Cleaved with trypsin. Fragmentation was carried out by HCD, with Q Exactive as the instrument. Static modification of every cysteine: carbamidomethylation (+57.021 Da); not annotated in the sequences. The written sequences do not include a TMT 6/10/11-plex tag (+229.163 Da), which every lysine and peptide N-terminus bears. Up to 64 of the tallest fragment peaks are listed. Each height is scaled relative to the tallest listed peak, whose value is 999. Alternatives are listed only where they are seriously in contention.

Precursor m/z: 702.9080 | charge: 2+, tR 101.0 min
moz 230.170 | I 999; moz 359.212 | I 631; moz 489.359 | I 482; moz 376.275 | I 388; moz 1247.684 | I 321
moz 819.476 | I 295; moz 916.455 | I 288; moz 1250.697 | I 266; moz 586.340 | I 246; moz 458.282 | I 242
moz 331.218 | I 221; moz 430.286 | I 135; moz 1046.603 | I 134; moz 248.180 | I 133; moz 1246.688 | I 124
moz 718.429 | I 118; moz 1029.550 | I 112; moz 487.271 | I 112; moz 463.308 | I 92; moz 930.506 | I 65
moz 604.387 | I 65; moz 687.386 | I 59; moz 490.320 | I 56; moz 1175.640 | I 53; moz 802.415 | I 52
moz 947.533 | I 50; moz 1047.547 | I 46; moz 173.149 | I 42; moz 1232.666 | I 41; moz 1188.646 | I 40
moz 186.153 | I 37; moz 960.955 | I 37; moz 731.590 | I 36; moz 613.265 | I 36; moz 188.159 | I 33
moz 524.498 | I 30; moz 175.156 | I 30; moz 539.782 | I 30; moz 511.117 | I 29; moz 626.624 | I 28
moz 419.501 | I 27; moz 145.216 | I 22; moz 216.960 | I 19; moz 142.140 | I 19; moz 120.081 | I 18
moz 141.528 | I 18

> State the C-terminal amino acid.
Lysine, written K.

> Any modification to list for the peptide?
No, none to report.

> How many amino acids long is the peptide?
8 residues.

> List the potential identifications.
EVQTNDLK [very strong, 99%]

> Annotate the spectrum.
whole tag at 230.170, a1 at 331.218, b1 at 359.212, y1 at 376.275, a2 at 430.286, b2 at 458.282, y2 at 489.359, b3 at 586.340, y3 at 604.387, b4 at 687.386, y4 at 718.429, y5 at 819.476, b6 at 916.455, y6-NH3 at 930.506, y6 at 947.533, b7 at 1029.550, y7 at 1046.603

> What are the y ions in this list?
y1, y2, y3, y4, y5, y6 and y7.

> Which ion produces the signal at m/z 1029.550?
At m/z 1029.550 the ion is b7, which denotes the first 7 residues (EVQTNDL), charge 1+.

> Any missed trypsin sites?
None present.

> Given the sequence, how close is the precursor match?
Theoretical m/z = 702.9086, thus error = -0.8 ppm.